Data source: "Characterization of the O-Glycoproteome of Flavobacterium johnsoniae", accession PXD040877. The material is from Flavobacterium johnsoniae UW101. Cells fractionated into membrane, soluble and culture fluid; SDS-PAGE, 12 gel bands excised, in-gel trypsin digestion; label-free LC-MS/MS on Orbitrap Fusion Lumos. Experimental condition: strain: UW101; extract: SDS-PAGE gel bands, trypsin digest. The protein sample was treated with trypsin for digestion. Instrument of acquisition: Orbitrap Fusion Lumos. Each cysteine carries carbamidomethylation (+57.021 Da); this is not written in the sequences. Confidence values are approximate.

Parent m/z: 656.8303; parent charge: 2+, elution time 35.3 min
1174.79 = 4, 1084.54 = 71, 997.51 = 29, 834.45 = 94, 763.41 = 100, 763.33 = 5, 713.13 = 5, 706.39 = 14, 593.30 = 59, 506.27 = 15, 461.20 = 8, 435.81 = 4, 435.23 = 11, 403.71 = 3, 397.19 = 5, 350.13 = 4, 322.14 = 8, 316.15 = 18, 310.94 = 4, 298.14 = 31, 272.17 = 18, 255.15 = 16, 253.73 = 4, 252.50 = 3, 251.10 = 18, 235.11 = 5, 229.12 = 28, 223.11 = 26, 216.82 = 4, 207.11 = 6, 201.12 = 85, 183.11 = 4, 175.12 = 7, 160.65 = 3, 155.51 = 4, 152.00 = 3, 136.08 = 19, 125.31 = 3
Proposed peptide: DISYAGISAYPR
ID confidence: firm
Molecular formula: C59H89N15O19 | Theoretical neutral mass: 1311.6459 Da | Bonds covered: 10 of 11 | From protein: Chitinase ChiA (chiA, A5FB63) | Order taken from the database: D1-I2
What each peak is: y1 (175.12), y2 (272.17), y3 (435.23), y4 (506.27), y5 (593.30), y6 (706.39), y7 (763.41), y8 (834.45), y9 (997.51), y10 (1084.54), b2 (229.12), b3 (316.15), y2-NH3 (255.15), b3-H2O (298.14), b4-H2O (461.20), a2 (201.12), internal YA-CO (207.11), internal SY-CO (223.11), internal YA (235.11), internal SY (251.10), internal SYA (322.14), imm(Y) (136.08)